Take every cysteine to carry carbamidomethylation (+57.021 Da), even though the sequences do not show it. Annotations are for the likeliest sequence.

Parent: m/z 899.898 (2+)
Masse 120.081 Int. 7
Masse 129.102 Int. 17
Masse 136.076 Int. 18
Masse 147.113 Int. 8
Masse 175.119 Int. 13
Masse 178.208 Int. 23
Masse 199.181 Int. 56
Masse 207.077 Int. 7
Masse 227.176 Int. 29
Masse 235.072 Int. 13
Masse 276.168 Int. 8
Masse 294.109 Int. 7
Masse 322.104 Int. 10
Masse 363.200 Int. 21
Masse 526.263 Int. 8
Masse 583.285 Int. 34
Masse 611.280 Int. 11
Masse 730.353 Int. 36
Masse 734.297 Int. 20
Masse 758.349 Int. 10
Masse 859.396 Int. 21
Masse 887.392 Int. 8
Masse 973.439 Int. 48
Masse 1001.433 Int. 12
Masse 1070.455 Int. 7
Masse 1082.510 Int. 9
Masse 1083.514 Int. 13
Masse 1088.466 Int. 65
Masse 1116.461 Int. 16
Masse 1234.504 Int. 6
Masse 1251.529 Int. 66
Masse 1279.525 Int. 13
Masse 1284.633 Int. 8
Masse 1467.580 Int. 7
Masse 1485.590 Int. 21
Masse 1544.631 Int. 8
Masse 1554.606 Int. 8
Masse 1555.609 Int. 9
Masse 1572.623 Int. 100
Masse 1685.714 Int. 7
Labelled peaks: -
Sequence: unassigned
Measured neutral mass: 1797.781 Da

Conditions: Sampled organism(s): Borreliella burgdorferi. The sample: run type: fraction series; strain: B31-5A4; extract: total proteome, high pH reversed-phase fractionation; fraction: fraction 4.